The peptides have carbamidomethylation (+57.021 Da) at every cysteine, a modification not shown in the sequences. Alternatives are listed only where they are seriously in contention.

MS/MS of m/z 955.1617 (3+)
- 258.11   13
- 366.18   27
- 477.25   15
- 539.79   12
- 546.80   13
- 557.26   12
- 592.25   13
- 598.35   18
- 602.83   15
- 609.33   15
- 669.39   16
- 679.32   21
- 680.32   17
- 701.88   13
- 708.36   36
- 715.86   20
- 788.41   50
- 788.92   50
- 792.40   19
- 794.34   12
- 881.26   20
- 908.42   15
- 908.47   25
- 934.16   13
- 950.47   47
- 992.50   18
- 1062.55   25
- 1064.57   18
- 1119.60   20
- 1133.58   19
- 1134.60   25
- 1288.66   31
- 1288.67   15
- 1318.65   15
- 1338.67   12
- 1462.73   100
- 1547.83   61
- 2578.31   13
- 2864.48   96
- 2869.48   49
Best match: KVADALANAAGHLDDLPGALSALSDLHAH, probability 90%
Precursor mass error: +0.3 ppm
Share of listed intensity explained: 44%
Cleavages seen: 11 of 28
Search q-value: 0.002
Measured neutral mass: 2862.463 Da
Specificity: one end was not made by the enzyme
Peak annotations: 258.11 ADA internal, 366.18 HLD internal, 477.25 y4, 598.35 b6, 669.39 b7, 679.32 y6, 788.41 b16^2, 792.40 y7, 908.47 b10-NH3, 950.47 y9, 992.50 b21-NH3^2, 1119.60 b12, 1133.58 y23^2, 1134.60 y11, 1288.67 y13, 1318.65 y27^2, 1462.73 b15

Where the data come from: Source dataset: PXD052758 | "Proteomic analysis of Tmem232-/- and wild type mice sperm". This one is from Mus musculus. Sample conditions: material: sperm from caudal epididymis; time: 8 weeks old; multiplexed genotypes: Tmem232 knockout and wild type. Digestion of the proteins employed trypsin. Measured on timsTOF Pro. The software merged each recognised isotope cluster into one peak at charge 1.